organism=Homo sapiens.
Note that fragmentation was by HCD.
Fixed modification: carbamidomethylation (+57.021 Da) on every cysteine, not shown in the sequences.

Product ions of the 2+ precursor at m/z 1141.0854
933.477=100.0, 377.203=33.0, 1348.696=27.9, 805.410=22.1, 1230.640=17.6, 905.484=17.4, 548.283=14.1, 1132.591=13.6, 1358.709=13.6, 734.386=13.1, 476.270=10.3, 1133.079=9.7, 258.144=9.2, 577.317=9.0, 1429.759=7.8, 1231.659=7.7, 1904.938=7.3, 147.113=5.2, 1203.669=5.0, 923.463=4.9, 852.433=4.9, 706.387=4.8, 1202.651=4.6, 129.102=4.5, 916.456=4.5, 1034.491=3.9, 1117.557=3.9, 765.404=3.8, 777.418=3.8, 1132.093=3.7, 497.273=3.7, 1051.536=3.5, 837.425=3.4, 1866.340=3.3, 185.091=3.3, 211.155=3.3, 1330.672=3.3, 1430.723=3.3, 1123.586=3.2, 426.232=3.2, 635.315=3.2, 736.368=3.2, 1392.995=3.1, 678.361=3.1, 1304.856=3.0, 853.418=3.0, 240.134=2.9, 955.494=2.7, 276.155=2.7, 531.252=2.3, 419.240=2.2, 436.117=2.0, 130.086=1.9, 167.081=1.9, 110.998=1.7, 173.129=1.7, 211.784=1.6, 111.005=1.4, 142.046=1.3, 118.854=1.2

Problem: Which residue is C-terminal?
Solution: Lysine, written K.

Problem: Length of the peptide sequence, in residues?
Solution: The peptide has 21 residues.

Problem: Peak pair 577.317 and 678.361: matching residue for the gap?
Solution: Here the gap is 101.044, a match for threonine (T) with its residue mass of 101.048.

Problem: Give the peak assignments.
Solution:
  129.102 y1-H2O
  130.086 y1-NH3
  147.113 y1
  167.081 int(PS-H2O)
  185.091 int(PS)
  258.144 y2-H2O
  276.155 y2
  377.203 y3
  419.240 b3
  426.232 int(QPSI)
  476.270 y4
  497.273 int(PSIQA)
  531.252 b4-NH3
  548.283 b4
  577.317 y5
  635.315 b5
  678.361 y6
  706.387 a6
  734.386 b6
  765.404 y7
  805.410 b7
  852.433 y8
  905.484 a8
  916.456 b8-NH3
  923.463 y9
  933.477 b8
  1034.491 y10-NH3
  1051.536 y10
  1117.557 b10
  1132.093 precursor-H2O++
  1132.591 precursor-NH3++
  1202.651 a11
  1230.640 b11
  1330.672 y13-H2O
  1348.696 y13
  1358.709 b12
  1429.759 b13
  1904.938 b18

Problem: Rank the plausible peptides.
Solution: RVYESVAQPSIQASSTTVTEK - near certain